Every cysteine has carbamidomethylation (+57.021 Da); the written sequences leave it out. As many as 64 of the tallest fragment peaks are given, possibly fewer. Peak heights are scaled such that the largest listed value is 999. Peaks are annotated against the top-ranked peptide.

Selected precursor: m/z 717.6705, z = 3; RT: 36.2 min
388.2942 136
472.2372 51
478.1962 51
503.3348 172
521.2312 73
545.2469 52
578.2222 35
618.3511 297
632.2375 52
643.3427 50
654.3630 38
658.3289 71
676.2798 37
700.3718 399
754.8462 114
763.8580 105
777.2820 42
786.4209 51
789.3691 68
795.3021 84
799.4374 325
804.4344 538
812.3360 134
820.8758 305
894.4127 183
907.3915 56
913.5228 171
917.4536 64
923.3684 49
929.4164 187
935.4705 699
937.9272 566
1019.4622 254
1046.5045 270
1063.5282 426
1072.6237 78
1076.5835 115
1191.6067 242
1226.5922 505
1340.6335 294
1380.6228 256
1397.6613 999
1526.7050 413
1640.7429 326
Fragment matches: 388.2942 -> y3 | 618.3511 -> y5 | 804.4344 -> y6 | 935.4705 -> y7 | 1063.5282 -> y8 | 1226.5922 -> y9 | 1340.6335 -> y10 | 1397.6613 -> y11 | 1526.7050 -> y12 | 763.8580 -> y12++ | 1640.7429 -> y13 | 820.8758 -> y13++ | 894.4127 -> y14++ | 937.9272 -> y15++ | 1019.4622 -> y16++ | 786.4209 -> y6-H2O | 917.4536 -> y7-H2O | 1046.5045 -> y8-NH3 | 1380.6228 -> y11-NH3 | 754.8462 -> y12-H2O++ | 929.4164 -> y15-NH3++ | 907.3915 -> b8-H2O | 478.1962 -> int(SFNE)
Interpretation: IYSFNEGNYQMWDDKLK
Est. probability: 0.99
Other possibilities: none
Modified residues: none; Molecular formula: C98H139N23O30S; Explained intensity: 75%; Observed mass: 2149.990 Da; Order taken from the database: K15-K17

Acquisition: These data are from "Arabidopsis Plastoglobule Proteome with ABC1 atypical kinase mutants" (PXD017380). The sample analysed here came from Arabidopsis thaliana. Recorded for this sample: strain: Col-0; time: 2.5 weeks growth; medium: soil, 16 hour photoperiod. Cleavage enzyme: trypsin. Instrument: Q Exactive.